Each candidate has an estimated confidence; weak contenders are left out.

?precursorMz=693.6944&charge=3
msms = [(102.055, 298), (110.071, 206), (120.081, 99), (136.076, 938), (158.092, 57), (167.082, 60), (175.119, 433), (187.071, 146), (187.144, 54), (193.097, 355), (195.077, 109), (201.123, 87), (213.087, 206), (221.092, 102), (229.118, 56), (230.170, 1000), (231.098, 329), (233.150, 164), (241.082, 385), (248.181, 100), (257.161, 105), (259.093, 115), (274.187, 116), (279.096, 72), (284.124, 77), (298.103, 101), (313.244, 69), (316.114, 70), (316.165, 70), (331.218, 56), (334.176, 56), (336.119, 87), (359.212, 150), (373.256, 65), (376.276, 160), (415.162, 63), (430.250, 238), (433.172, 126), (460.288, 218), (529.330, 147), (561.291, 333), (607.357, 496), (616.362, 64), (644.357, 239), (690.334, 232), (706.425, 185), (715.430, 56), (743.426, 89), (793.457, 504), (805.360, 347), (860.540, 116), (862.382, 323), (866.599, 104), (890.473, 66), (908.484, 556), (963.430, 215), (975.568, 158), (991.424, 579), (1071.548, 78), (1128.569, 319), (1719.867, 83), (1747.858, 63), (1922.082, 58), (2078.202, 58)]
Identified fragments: immonium E = 102.055 | tag ion = 230.170 | y2 = 233.150 | a1 = 331.218 | b1 = 359.212 | b2 = 430.250 | internal GNK[TMT6plex] = 529.330 | b3 = 561.291 | internal DGNK[TMT6plex] = 644.357 | b4 = 690.334 | b5 = 805.360 | y6 = 860.540 | b6 = 862.382 | a7 = 963.430 | y7 = 975.568 | b7 = 991.424 | a12 = 1719.867 | b12 = 1747.858
Candidates, best first:
  [TMT6plex]-EAMEDGEIDGNK[TMT6plex]VTL	99%
Modifications: a TMT 6/10/11-plex tag on the N-terminus and a TMT 6/10/11-plex tag on K12
Matched intensity: 37%
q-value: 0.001
Protein: Nucleolin (NCL, P19338)
Organism: Homo sapiens
Specificity: one end was not made by the enzyme

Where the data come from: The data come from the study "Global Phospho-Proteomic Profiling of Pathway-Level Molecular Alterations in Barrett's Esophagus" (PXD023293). The sample was taken from Homo sapiens. Experimental condition: material: esophageal biopsy; multiplexed: Barrett's esophagus, paired adjacent normal and non-Barrett's control biopsies. Digestion of the proteins employed trypsin. Note that the instrument was Q Exactive HF-X. Processing: isotope clusters collapsed and converted to charge 1; other peaks left as measured.